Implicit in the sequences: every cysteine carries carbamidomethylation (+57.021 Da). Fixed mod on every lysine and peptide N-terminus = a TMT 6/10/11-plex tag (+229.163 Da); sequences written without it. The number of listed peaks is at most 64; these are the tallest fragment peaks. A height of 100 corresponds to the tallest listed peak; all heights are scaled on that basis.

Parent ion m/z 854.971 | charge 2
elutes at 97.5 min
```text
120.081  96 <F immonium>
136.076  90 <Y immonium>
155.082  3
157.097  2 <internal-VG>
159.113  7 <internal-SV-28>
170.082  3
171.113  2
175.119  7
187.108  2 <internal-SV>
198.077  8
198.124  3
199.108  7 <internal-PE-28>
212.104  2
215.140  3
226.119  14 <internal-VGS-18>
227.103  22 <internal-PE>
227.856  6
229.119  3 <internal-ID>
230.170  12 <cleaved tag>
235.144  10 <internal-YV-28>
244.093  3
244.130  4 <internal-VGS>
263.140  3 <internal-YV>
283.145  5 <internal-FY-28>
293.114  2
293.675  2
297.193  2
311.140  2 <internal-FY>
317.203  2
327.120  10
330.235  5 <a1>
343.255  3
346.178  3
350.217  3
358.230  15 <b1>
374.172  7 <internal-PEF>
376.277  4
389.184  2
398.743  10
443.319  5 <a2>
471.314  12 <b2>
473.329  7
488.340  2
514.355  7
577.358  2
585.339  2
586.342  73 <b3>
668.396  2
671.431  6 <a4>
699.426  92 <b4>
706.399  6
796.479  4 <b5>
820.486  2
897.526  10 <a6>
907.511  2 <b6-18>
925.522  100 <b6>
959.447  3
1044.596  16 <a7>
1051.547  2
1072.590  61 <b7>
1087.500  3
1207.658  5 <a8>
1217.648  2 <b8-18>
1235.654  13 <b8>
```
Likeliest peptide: QIDLPEFYVGSVL (prob. 0.99)
Modifications: only the fixed ones | Elemental formula: C78[13C]4H126N15[15N]O23 | Calculated mass: 1707.9286 Da | Intensity explained: 85% | Backbone bonds with an ion: 8 of 12 | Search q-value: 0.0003 | Source protein: Large ribosomal subunit protein bL19m (mRpL19, Q9VHN6) | Peptide ends: one end was not made by the enzyme | Stretches of unproven order: V9-L13

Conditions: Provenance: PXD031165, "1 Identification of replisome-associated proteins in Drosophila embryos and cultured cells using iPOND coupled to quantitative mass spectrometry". Taxonomy: Drosophila melanogaster. Sample details: extract: iPOND streptavidin pull-down of EdU-labelled nascent chromatin; multiplexed conditions: EdU pulse and thymidine chase replicates. Proteins were subjected to digestion with trypsin. Fragmentation: HCD.